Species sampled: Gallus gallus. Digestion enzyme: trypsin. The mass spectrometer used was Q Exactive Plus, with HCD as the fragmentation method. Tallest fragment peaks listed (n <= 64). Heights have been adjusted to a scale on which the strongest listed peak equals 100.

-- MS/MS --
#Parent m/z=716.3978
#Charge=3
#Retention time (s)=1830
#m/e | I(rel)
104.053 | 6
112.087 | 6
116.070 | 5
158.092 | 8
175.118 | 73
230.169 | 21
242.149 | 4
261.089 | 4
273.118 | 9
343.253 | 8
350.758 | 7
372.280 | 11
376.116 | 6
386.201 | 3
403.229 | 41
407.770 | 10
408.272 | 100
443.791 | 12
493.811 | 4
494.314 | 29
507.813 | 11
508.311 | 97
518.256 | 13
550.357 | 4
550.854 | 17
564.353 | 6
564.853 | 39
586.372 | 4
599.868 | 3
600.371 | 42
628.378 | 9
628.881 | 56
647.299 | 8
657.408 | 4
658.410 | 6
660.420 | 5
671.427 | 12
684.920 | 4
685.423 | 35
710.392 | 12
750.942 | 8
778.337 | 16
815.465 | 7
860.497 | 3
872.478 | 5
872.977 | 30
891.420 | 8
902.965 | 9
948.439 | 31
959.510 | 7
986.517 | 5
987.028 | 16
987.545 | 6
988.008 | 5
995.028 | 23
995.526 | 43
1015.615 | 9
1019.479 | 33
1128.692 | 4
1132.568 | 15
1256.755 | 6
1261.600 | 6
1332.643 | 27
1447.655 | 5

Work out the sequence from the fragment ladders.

Precursor: m/z 716.3978; charge: 3+; neutral mass: 2146.172 Da.

y series, C-terminal end first, starting from the mass of water plus a proton (19.018):
y1 175.118: +156.100 = R
y3 403.229: +228.111 = possibly D + L/I, or E + V, or M + P
y4 518.256: +115.027 = D
y5 647.299: +129.043 = E
y6 778.337: +131.038 = M
y7 891.420: +113.083 = L/I
y8 948.439: +57.019 = G
y9 1019.479: +71.040 = A
y10 1132.568: +113.089 = L/I
y11 1261.600: +129.032 = E
y12 1332.643: +71.043 = A
y13 1447.655: +115.012 = D
What remains between the final y ion and the whole peptide (MH+)? 699.52 = possibly K(+229.16) + L/I, after taking off the terminal +229.16

Series: b; read from: N-terminus; start: a proton (1.007):
b1 343.253: +342.246 = L/I with the terminal +229.16
b ion 1015.615: +672.362 = a gap that this step does not resolve
b ion 1128.692: +113.077 = L/I
b ion 1256.755: +128.063 = possibly Q, or A + G

Given the precursor mass, the b ion at 343.253 and the y ion at 1447.655 break bonds that are 357.28 apart: K(+229.16)

The steps fix [+229.1629]-LK[+229.1629]DAELAGLMED(228.111 Da)R, where a mass stands for residues that they leave open. Each L may be isoleucine.

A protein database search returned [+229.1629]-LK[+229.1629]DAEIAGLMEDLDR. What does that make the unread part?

The gap of 228.111 is LD, calculated 228.111.
The whole peptide comes to 2146.171 Da, against 2146.172 measured.

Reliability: 0.99
Assignments:
ion	m/z
b3(2+)	408.272
b5(2+)	508.311
y1	175.118
b8(2+)	628.881
b7(2+)	600.371
y3	403.229
b6(2+)	564.853
b9(2+)	685.423
y9	1019.479
y8	948.439
b12(2+)	872.977
y12	1332.643
tag ion	230.169
b14(2+)	987.028
y6	778.337
y10	1132.568
y4	518.256
b4(2+)	443.791
parent-H2O(3+)	710.392
y14(2+)	902.965
b5	1015.615
y2-NH3	273.118
y1-NH3	158.092
y7	891.420
y5	647.299
b10(2+)	750.942
b1	343.253
b11(2+)	815.465
b2(2+)	350.758
M immonium	104.053
int(MED)	376.116
b8	1256.755
y11	1261.600
R-NH3 immonium	112.087
y13	1447.655
int(ME)	261.089
b6	1128.692
int(IAG)	242.149
y3-NH3	386.201